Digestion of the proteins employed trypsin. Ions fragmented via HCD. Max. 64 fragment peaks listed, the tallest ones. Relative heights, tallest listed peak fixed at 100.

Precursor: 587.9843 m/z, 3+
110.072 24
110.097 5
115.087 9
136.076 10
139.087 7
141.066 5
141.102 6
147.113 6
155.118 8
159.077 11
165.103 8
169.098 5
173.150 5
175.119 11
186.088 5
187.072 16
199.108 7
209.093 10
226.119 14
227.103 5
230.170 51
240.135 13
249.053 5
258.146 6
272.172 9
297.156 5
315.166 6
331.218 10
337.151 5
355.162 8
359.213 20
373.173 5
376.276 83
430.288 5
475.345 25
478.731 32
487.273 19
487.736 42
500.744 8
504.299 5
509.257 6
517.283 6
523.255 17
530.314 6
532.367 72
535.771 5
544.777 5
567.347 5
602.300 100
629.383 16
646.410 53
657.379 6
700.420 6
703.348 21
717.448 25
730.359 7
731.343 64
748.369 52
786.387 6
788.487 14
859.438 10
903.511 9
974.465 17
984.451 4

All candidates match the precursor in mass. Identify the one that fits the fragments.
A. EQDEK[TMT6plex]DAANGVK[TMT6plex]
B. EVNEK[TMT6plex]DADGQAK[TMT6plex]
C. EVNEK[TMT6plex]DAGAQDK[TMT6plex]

The answer is A. b and y ion matches: 11 for A, 1 for B and 1 for C.

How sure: 99%
Fragment annotation: whole tag (230.170); y1 (376.276); y2 (475.345); b6-H2O++ (478.731); b6++ (487.736); b7++ (523.255); y3 (532.367); y4-NH3 (629.383); y4 (646.410); y5-NH3 (700.420); y5 (717.448); y6 (788.487); b5 (859.438); y7 (903.511); b6 (974.465)